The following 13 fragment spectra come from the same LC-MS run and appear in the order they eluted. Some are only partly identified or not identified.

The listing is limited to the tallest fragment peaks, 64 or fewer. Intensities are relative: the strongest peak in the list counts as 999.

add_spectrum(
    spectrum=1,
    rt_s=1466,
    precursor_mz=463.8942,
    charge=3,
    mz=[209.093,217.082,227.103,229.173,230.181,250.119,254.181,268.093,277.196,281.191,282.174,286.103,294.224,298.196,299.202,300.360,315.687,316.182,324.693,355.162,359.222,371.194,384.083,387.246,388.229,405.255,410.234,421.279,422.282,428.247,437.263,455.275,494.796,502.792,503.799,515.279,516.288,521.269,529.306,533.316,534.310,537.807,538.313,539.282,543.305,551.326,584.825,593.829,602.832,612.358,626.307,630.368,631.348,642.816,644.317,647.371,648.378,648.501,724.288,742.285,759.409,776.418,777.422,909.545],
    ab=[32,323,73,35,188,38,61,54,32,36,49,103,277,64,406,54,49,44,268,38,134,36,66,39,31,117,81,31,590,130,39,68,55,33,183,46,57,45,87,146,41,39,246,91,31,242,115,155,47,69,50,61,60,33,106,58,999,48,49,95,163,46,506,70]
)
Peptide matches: {"SES[Phospho]PK[Label:2H(4)]EPEQLR[Label:13C(6)]": "almost certain"}
Calculated mass: 1388.6582 Da; Precursor error: +1.8 ppm; Residues whose order the peaks leave open: S1-E2, L10-R11
What each peak is: 294.224 -> y2, 422.282 -> y3, 551.326 -> y4, 648.378 -> y5, 324.693 -> y5^2, 777.422 -> y6, 909.545 -> y7, 455.275 -> y7^2, 503.799 -> y8^2, 217.082 -> b2, 384.083 -> b3, 277.196 -> y2-NH3, 405.255 -> y3-NH3, 533.316 -> y4-H2O, 630.368 -> y5-H2O, 631.348 -> y5-NH3, 315.687 -> y5-H2O^2, 316.182 -> y5-NH3^2, 759.409 -> y6-H2O, 494.796 -> y8-H2O^2, 538.313 -> y9-H3PO4^2, 602.832 -> y10-H3PO4^2, 642.816 -> y10-H2O^2, 286.103 -> b3-H3PO4, 515.279 -> b5-H3PO4, 644.317 -> b6-H3PO4, 724.288 -> b6-H2O, 371.194 -> b7-H3PO4^2, 209.093 -> int(EP-H2O), 227.103 -> int(EP), 230.181 -> int(PK[Label:2H(4)]), 355.162 -> int(PEQ), 359.222 -> int(PK[Label:2H(4)]E)

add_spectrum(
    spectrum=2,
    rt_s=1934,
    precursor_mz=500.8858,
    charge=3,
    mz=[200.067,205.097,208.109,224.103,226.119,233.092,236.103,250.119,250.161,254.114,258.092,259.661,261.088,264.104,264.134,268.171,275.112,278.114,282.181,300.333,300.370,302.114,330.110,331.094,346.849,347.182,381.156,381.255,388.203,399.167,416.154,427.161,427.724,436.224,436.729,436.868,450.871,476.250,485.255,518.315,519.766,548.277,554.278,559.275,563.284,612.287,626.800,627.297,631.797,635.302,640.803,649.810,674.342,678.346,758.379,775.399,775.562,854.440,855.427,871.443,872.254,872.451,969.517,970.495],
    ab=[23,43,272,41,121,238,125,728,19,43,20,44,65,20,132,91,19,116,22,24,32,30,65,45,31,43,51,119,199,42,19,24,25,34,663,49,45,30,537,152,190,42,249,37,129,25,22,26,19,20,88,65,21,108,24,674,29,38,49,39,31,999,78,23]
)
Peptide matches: {"NYSS[Phospho]PPPC[Carbamidomethyl]HLSR[Label:13C(6)]": "highly likely"}
Calculated mass: 1499.6324 Da; Precursor error: +2.1 ppm; Residues whose order the peaks leave open: N1-Y2, S3-S4, S11-R12
What each peak is: 268.171 -> y2, 381.255 -> y3, 518.315 -> y4, 259.661 -> y4^2, 678.346 -> y5, 775.399 -> y6, 388.203 -> y6^2, 872.451 -> y7, 436.729 -> y7^2, 485.255 -> y8^2, 278.114 -> b2, 250.161 -> y2-H2O, 758.379 -> y6-NH3, 854.440 -> y7-H2O, 855.427 -> y7-NH3, 427.724 -> y7-H2O^2, 476.250 -> y8-H2O^2, 519.766 -> y9-H3PO4^2, 563.284 -> y10-H3PO4^2, 261.088 -> b2-NH3, 250.119 -> a2, 258.092 -> int(PC[Carbamidomethyl])

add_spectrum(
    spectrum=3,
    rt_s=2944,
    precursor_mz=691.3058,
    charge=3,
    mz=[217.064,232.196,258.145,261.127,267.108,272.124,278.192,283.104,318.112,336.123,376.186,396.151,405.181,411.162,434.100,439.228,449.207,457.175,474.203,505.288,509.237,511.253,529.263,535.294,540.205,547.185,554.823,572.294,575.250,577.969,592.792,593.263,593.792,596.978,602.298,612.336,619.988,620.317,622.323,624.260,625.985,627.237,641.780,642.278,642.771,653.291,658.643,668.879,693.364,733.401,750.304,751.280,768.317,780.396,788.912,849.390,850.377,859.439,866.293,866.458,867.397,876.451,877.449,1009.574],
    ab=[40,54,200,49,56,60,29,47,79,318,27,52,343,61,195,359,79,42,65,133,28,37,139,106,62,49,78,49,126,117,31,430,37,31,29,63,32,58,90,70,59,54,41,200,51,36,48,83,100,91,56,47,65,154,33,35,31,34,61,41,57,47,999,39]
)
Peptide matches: {"S[Phospho]GSS[Phospho]QELDVK[Label:2H(4)]PSASPQER[Label:13C(6)]": "less likely", "SGS[Phospho]S[Phospho]QELDVK[Label:2H(4)]PSASPQER[Label:13C(6)]": "less likely", "S[Phospho]GS[Phospho]SQELDVK[Label:2H(4)]PSASPQER[Label:13C(6)]": "less likely"}
Localization is not certain.
What each peak is under the best match: 535.294 -> y4, 622.323 -> y5, 693.364 -> y6, 780.396 -> y7, 877.449 -> y8, 439.228 -> y8^2, 1009.574 -> y9, 505.288 -> y9^2, 554.823 -> y10^2, 612.336 -> y11^2, 668.879 -> y12^2, 733.401 -> y13^2, 859.439 -> y8-H2O, 788.912 -> y14-NH3^2, 866.293 -> b8-H3PO4, 658.643 -> parent-H3PO4^3

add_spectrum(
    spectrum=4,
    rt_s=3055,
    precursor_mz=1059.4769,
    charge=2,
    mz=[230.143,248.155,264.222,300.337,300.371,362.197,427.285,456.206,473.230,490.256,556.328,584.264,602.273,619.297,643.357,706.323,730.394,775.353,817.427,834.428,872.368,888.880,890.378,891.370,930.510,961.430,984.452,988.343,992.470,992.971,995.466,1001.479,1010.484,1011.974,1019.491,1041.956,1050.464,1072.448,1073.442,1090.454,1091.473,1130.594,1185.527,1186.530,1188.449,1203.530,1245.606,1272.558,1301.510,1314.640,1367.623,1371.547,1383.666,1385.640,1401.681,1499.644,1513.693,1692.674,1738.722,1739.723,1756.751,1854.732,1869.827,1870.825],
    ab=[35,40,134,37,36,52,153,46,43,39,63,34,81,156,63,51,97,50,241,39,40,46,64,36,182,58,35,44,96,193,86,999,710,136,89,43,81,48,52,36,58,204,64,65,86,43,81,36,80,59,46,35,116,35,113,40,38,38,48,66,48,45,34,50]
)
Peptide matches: {"K[Label:2H(4)]DNQESS[Phospho]DAELSSSEYIK[Label:2H(4)]": "highly likely"}
Calculated mass: 2116.9289 Da; Precursor error: +4.9 ppm; Residues whose order the peaks leave open: K1-D2, A9-E10, I17-K18
What each peak is: 264.222 -> y2, 427.285 -> y3, 556.328 -> y4, 643.357 -> y5, 730.394 -> y6, 817.427 -> y7, 930.510 -> y8, 1130.594 -> y10, 1245.606 -> y11, 1499.644 -> y13, 1756.751 -> y15, 248.155 -> b2, 362.197 -> b3, 490.256 -> b4, 619.297 -> b5, 706.323 -> b6, 988.343 -> b8, 1188.449 -> b10, 1301.510 -> b11, 1854.732 -> b16, 1314.640 -> y12-H3PO4, 1401.681 -> y13-H3PO4, 1738.722 -> y15-H2O, 1739.723 -> y15-NH3, 230.143 -> b2-H2O, 473.230 -> b4-NH3, 602.273 -> b5-NH3, 775.353 -> b7-H3PO4, 890.378 -> b8-H3PO4, 961.430 -> b9-H3PO4, 1090.454 -> b10-H3PO4, 1203.530 -> b11-H3PO4, 1371.547 -> b12-NH3, 1869.827 -> b17-H3PO4, 1010.484 -> parent-H3PO4^2, 1050.464 -> parent-H2O^2, 1870.825 -> b17-H3PO4+i

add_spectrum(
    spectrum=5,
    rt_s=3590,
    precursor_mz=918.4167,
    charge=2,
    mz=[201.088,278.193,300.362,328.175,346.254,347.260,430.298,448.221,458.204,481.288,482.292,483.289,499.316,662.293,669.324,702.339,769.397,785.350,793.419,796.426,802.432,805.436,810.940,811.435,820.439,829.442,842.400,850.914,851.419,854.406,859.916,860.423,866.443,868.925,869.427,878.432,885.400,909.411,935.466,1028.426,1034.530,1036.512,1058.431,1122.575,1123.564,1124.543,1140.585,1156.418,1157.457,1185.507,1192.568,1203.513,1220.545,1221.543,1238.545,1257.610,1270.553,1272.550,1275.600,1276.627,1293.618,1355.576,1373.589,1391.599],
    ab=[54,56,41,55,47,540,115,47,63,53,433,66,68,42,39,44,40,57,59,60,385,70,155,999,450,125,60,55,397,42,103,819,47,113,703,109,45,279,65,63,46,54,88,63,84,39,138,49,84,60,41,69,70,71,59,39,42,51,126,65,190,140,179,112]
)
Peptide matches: {"EAAGFLDR[Label:13C(6)]S[Phospho]TSST[Phospho]PVK[Label:2H(4)]": "about even", "EAAGFLDR[Label:13C(6)]ST[Phospho]SST[Phospho]PVK[Label:2H(4)]": "less likely", "EAAGFLDR[Label:13C(6)]STS[Phospho]ST[Phospho]PVK[Label:2H(4)]": "less likely", "EAAGFLDR[Label:13C(6)]S[Phospho]TS[Phospho]STPVK[Label:2H(4)]": "less likely"}
Localization is not certain.
What each peak is under the best match: 347.260 -> y3, 702.339 -> y6, 201.088 -> b2, 866.443 -> b8, 1221.543 -> b11, 430.298 -> y4-H3PO4, 1034.530 -> y9-H3PO4, 769.397 -> y14-H3PO4^2, 458.204 -> b5-H2O, 935.466 -> b9-H3PO4, 1036.512 -> b10-H3PO4, 1123.564 -> b11-H3PO4, 1203.513 -> b11-H2O, 1391.599 -> b13-H3PO4, 869.427 -> parent-H3PO4^2, 909.411 -> parent-H2O^2

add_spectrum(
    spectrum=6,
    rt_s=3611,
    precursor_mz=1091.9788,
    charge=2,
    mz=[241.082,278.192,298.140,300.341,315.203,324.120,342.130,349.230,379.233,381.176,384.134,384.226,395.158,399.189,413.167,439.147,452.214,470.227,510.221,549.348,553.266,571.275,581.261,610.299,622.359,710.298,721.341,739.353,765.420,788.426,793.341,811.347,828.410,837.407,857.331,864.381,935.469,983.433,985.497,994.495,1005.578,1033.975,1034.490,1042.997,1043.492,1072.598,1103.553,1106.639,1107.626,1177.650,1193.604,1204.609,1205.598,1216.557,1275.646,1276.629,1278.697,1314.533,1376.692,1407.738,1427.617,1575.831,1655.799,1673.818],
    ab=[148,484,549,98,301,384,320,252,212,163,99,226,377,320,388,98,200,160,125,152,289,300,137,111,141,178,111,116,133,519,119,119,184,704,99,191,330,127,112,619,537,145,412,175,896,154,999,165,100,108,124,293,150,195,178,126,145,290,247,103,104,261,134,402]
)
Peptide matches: no peptide assigned

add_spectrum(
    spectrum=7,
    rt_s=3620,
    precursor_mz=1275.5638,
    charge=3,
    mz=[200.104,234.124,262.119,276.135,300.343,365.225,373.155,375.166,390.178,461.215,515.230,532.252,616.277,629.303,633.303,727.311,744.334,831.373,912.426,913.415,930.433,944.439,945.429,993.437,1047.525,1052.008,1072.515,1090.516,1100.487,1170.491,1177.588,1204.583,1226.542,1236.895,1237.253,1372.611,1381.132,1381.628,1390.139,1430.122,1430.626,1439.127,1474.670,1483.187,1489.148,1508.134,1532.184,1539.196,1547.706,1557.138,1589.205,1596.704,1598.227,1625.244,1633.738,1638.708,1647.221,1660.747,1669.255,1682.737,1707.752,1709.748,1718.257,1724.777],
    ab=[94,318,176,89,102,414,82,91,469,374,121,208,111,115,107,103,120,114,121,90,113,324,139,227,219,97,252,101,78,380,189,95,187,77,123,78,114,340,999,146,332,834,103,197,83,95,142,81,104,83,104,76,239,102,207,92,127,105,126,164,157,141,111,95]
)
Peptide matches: {"NFQAATESVPNSGNIHNGSLEQTEEPETSSHS[Phospho]PSR[Label:13C(6)]": "about even", "NFQAATESVPNSGNIHNGSLEQTEEPETSS[Phospho]HSPSR[Label:13C(6)]": "less likely", "NFQAATESVPNSGNIHNGSLEQTEEPETS[Phospho]SHSPSR[Label:13C(6)]": "less likely"}
Localization is not certain.
What each peak is under the best match: 365.225 -> y3, 1170.491 -> y10, 1439.127 -> y26^2, 1532.184 -> y28^2, 1596.704 -> y29^2, 1682.737 -> y31^2, 1718.257 -> y32^2, 262.119 -> b2, 390.178 -> b3, 461.215 -> b4, 532.252 -> b5, 633.303 -> b6, 1647.221 -> b31^2, 1072.515 -> y10-H3PO4, 1390.139 -> y26-H3PO4^2, 1430.122 -> y26-H2O^2, 1547.706 -> y29-H3PO4^2, 1598.227 -> y30-H3PO4^2, 1633.738 -> y31-H3PO4^2, 1669.255 -> y32-H3PO4^2, 1709.748 -> y32-NH3^2, 373.155 -> b3-NH3, 515.230 -> b5-NH3, 616.277 -> b6-NH3, 744.334 -> b7-H2O, 930.433 -> b9-H2O, 1638.708 -> b31-NH3^2, 234.124 -> a2, 200.104 -> int(QA), 276.135 -> int(FQ), 1430.626 -> y26-H2O^2+i

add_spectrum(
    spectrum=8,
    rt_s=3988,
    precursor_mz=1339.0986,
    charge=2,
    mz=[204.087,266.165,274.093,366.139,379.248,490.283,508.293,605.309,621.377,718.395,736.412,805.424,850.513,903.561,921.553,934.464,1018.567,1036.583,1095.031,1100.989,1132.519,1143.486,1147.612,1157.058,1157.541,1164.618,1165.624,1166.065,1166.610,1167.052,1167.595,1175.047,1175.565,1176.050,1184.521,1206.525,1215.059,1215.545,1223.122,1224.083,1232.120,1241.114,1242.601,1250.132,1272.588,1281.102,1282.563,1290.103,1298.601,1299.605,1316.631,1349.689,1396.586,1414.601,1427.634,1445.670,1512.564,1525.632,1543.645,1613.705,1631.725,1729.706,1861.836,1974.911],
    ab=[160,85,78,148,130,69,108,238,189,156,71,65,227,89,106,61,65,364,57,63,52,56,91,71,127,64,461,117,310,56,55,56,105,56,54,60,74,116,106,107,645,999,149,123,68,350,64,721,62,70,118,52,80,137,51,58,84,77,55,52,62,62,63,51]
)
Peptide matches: {"K[Label:2H(4)]VEEDLK[Label:2H(4)]ADEPSS[Phospho]EES[Phospho]DLEIDK[Label:2H(4)]": "more likely than not", "K[Label:2H(4)]VEEDLK[Label:2H(4)]ADEPS[Phospho]SEES[Phospho]DLEIDK[Label:2H(4)]": "less likely"}
Localization is not certain.
What each peak is under the best match: 266.165 -> y2, 379.248 -> y3, 508.293 -> y4, 621.377 -> y5, 736.412 -> y6, 1512.564 -> y12, 490.283 -> b4, 605.309 -> b5, 718.395 -> b6, 850.513 -> b7, 921.553 -> b8, 1036.583 -> b9, 1165.624 -> b10, 1206.525 -> b20^2, 805.424 -> y7-H3PO4, 934.464 -> y8-H3PO4, 1143.486 -> y9-H2O, 1414.601 -> y12-H3PO4, 1543.645 -> y13-H3PO4, 1729.706 -> y15-H3PO4, 1861.836 -> y16-H3PO4, 1974.911 -> y17-H3PO4, 1018.567 -> b9-H2O, 1147.612 -> b10-H2O, 1100.989 -> b19-H3PO4^2, 1157.541 -> b20-H3PO4^2, 1215.059 -> b21-H3PO4^2, 1290.103 -> parent-H3PO4^2

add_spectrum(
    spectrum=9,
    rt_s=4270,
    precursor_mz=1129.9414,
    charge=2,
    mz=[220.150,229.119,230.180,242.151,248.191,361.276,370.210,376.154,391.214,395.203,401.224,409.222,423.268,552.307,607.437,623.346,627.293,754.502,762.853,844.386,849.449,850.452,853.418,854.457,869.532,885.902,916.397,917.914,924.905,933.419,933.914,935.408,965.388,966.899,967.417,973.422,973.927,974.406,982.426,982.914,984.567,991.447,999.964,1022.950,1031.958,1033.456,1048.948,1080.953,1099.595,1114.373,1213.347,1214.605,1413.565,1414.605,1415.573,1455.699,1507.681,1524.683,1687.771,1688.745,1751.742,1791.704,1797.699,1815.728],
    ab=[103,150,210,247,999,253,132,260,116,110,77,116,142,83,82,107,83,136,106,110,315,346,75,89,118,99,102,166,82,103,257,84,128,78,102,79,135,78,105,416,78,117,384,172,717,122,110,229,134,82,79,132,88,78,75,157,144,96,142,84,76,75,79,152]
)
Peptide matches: {"VEM[Oxidation]YS[Phospho]GS[Phospho]DDDDDFNK[Label:2H(4)]LPK[Label:2H(4)]": "more likely than not", "VEM[Oxidation]Y[Phospho]S[Phospho]GSDDDDDFNK[Label:2H(4)]LPK[Label:2H(4)]": "less likely", "VEM[Oxidation]Y[Phospho]SGS[Phospho]DDDDDFNK[Label:2H(4)]LPK[Label:2H(4)]": "less likely"}
Localization is not certain.
What each peak is under the best match: 248.191 -> y2, 361.276 -> y3, 607.437 -> y5, 754.502 -> y6, 869.532 -> y7, 984.567 -> y8, 1099.595 -> y9, 1214.605 -> y10, 229.119 -> b2, 376.154 -> b3, 230.180 -> y2-H2O, 1455.699 -> y13-H3PO4, 966.899 -> y16-H3PO4^2, 1080.953 -> parent-H3PO4^2

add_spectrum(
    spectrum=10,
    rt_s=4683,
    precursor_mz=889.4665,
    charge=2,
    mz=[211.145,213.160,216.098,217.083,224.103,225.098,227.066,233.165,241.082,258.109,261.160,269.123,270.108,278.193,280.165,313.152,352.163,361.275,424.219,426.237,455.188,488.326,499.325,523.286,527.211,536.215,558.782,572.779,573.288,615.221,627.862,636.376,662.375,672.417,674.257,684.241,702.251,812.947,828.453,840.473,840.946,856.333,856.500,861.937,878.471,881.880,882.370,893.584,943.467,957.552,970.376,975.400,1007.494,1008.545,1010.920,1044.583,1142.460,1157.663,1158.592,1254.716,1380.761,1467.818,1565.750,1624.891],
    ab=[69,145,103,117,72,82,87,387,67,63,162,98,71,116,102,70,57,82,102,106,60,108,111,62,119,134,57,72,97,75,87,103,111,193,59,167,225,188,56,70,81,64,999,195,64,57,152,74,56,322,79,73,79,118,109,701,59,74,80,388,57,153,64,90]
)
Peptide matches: {"IVSGS[Phospho]PISTPSPSPLPR[Label:13C(6)]": "almost certain"}
Calculated mass: 1776.9118 Da; Precursor error: +3.7 ppm; Residues whose order the peaks leave open: I1-V2, S3-S5, P10-S11, P12-S13, P14-L15, P16-R17
What each peak is: 278.193 -> y2, 488.326 -> y4, 672.417 -> y6, 856.500 -> y8, 957.552 -> y9, 1044.583 -> y10, 1157.663 -> y11, 1254.716 -> y12, 627.862 -> y12^2, 213.160 -> b2, 662.375 -> y13-H3PO4^2, 1380.761 -> y14-H3PO4, 426.237 -> b5-H3PO4, 523.286 -> b6-H3PO4, 636.376 -> b7-H3PO4, 1008.545 -> b11-H3PO4, 840.473 -> parent-H3PO4^2, 211.145 -> int(PI)

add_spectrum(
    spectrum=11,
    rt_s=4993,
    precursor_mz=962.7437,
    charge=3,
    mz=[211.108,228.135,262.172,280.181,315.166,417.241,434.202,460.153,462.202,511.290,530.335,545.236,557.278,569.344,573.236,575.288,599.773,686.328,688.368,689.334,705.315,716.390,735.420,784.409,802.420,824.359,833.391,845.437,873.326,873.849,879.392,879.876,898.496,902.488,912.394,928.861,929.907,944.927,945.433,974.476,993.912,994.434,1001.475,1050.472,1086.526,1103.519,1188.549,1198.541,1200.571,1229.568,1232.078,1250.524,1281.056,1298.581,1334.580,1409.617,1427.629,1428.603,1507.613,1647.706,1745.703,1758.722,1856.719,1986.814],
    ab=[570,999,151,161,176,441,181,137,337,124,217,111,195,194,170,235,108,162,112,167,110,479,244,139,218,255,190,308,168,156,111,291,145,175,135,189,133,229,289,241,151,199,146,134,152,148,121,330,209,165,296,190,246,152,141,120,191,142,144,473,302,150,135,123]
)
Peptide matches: {"VQSGM[Oxidation]GLILQGYES[Phospho]GS[Phospho]EEEGEIHEK[Label:2H(4)]": "more likely than not", "VQSGM[Oxidation]GLILQGY[Phospho]ESGS[Phospho]EEEGEIHEK[Label:2H(4)]": "less likely", "VQSGM[Oxidation]GLILQGY[Phospho]ES[Phospho]GSEEEGEIHEK[Label:2H(4)]": "less likely"}
Localization is not certain.
What each peak is under the best match: 280.181 -> y2, 417.241 -> y3, 716.390 -> y6, 845.437 -> y7, 974.476 -> y8, 1103.519 -> y9, 228.135 -> b2, 315.166 -> b3, 689.334 -> b7, 802.420 -> b8, 262.172 -> y2-H2O, 1229.568 -> y11-H3PO4, 1745.703 -> y15-H3PO4, 1986.814 -> y17-H3PO4, 993.912 -> y17-H3PO4^2, 1050.472 -> y18-H3PO4^2, 1281.056 -> y23-H3PO4^2, 211.108 -> b2-NH3, 784.409 -> b8-H2O

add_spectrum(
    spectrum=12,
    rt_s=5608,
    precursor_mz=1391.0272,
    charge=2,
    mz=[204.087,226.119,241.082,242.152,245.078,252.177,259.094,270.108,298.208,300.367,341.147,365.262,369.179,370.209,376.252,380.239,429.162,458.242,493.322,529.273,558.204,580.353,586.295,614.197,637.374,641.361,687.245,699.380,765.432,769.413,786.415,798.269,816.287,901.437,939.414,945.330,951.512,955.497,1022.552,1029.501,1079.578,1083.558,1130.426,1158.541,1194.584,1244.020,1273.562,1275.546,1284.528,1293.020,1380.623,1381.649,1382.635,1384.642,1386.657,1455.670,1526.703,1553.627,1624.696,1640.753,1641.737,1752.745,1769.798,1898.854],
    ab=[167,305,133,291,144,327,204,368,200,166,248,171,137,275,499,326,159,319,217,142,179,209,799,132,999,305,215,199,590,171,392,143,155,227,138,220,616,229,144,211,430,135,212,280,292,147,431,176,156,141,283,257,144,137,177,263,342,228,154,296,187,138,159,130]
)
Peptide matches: {"T[Phospho]ESEEEEENAS[Phospho]LDEQDSLGAC[Carbamidomethyl]FK[Label:2H(4)]": "about even", "TES[Phospho]EEEEENAS[Phospho]LDEQDSLGAC[Carbamidomethyl]FK[Label:2H(4)]": "about even"}
Localization is not certain.
What each peak is under the best match: 298.208 -> y2, 458.242 -> y3, 529.273 -> y4, 586.295 -> y5, 699.380 -> y6, 786.415 -> y7, 901.437 -> y8, 1029.501 -> y9, 1158.541 -> y10, 1273.562 -> y11, 1386.657 -> y12, 1553.627 -> y13, 1624.696 -> y14, 1455.670 -> y13-H3PO4, 1526.703 -> y14-H3PO4, 1640.753 -> y15-H3PO4, 1769.798 -> y16-H3PO4, 1898.854 -> y17-H3PO4, 429.162 -> b4-H3PO4, 558.204 -> b5-H3PO4, 687.245 -> b6-H3PO4, 816.287 -> b7-H3PO4, 945.330 -> b8-H3PO4, 1130.426 -> b10-H3PO4, 242.152 -> int(LGA)

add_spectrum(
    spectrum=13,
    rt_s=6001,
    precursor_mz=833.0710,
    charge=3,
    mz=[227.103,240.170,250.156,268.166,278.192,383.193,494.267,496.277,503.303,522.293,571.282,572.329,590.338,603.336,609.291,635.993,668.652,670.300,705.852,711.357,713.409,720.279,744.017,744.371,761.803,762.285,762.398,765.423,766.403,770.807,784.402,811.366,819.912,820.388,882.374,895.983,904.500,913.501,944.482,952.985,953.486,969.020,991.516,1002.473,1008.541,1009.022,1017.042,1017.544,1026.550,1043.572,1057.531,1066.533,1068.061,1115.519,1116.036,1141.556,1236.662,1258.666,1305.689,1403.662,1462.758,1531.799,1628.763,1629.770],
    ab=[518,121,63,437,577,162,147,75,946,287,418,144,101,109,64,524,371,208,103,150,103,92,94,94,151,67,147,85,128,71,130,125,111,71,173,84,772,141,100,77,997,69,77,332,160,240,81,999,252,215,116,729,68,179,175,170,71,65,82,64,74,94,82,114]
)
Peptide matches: {"APVPEPGLDLSLS[Phospho]PR[Label:13C(6)]PDS[Phospho]PQPR[Label:13C(6)]": "highly likely"}
Calculated mass: 2496.1854 Da; Precursor error: +2.3 ppm; Residues whose order the peaks leave open: A1-V3, P4-E5, P6-S13, P14-R15, P16-D17, P19-Q20, P21-R22
What each peak is: 278.192 -> y2, 503.303 -> y4, 670.300 -> y5, 882.374 -> y7, 1141.556 -> y9, 571.282 -> y9^2, 1002.473 -> y17^2, 1115.519 -> y19^2, 744.017 -> y19^3, 268.166 -> b3, 572.329 -> y5-H3PO4, 784.402 -> y7-H3PO4, 1043.572 -> y9-H3PO4, 522.293 -> y9-H3PO4^2, 705.852 -> y12-H3PO4^2, 762.398 -> y13-H3PO4^2, 819.912 -> y14-H3PO4^2, 953.486 -> y17-H3PO4^2, 1066.533 -> y19-H3PO4^2, 250.156 -> b3-H2O, 1258.666 -> b13-H3PO4, 240.170 -> a3, 227.103 -> int(PE), 383.193 -> int(PGLD), 496.277 -> int(PGLDL), 609.291 -> int(PEPGLD)

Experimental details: Sample from Homo sapiens. Recorded for this sample: strain: Jurkat (CD22BBz CAR clone) co-incubated with NALM6; material: cells; time: 15 min co-incubation; extract: phosphopeptides (TiO2 and Fe-NTA enrichment); fraction: high pH fraction 6. enzyme=trypsin. Instrument: Q Exactive HF-X, HCD.